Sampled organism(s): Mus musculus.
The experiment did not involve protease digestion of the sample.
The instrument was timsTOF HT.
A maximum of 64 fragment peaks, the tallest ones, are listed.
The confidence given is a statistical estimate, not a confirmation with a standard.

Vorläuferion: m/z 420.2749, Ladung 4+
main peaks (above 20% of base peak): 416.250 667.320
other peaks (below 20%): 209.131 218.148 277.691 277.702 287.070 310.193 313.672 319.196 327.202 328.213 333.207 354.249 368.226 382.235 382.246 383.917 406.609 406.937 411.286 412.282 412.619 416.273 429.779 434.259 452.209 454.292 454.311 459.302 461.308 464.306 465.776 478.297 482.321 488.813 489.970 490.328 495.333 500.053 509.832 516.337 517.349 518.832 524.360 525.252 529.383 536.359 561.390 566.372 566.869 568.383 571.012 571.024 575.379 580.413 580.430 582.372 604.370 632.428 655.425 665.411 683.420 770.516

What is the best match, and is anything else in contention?
1. TKRPVTPKKLLPTKA [almost certain]

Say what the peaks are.
218.148 is y2, 319.196 is y3, 327.202 is int. TPK, 333.207 is b6-H2O 2+, 354.249 is int. PKK, 383.917 is b10 3+, 416.250 is y4, 509.832 is b9-H2O 2+, 518.832 is b9 2+, 566.372 is b10-H2O 2+, 566.869 is b10-NH3 2+, 575.379 is b10 2+, 580.413 is int. PKKLL, 582.372 is b5, 655.425 is a6, 665.411 is b6-H2O, 683.420 is b6, 770.516 is y7

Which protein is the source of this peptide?
Calmodulin-regulated spectrin-associated protein 2 (Camsap2, Q8C1B1), residues 1447 to 1461.

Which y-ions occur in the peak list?
y2, y3, y4 and y7.